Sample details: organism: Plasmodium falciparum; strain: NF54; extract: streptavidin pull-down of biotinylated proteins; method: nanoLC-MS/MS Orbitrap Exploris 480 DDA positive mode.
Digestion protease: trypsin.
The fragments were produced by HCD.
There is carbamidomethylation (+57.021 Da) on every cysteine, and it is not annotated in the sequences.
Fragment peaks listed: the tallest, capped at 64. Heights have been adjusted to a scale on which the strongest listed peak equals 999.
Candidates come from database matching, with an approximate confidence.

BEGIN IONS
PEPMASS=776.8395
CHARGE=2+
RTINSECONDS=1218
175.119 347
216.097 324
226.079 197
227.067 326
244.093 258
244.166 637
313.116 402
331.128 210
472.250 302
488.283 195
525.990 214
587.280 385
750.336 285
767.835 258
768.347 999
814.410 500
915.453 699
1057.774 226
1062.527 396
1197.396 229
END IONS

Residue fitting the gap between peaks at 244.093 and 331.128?
Taking the difference yields 87.035, in agreement with serine (S), residue mass 87.032.

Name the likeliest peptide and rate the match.
QDSCFTNIDNNPK, confident

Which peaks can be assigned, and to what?
216.097	a2+
226.079	b2-H2O+
227.067	b2-NH3+
244.093	b2+
244.166	y2+
313.116	b3-H2O+
331.128	b3+
472.250	y4+
587.280	y5+
767.835	precursor-H2O++
814.410	y7+
915.453	y8+
1062.527	y9+

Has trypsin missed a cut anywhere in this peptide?
Zero missed sites.

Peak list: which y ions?
y2, y4, y5, y7, y8 and y9.

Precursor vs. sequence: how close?
Theoretical m/z 776.8385; mass error +1.3 ppm.

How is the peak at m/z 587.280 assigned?
Ion y5+ is the peak at m/z 587.280: the last 5 residues (DNNPK), charge 1+.